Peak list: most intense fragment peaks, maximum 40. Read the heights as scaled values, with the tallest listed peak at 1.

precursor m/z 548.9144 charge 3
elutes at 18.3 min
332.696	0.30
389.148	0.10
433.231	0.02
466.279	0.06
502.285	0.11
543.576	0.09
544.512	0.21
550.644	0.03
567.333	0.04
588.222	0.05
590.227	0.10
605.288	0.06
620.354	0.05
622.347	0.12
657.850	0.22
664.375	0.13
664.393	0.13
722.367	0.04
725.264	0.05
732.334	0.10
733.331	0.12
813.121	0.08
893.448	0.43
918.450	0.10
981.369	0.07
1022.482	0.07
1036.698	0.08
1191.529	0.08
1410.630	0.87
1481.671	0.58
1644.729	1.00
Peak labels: none
Potential peptides: no confident match
Precursor neutral mass: 1643.721 Da

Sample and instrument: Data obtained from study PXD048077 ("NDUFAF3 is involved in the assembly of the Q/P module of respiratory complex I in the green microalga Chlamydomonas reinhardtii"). Sample species: Chlamydomonas reinhardtii. The protease here was trypsin. MS used: Q Exactive.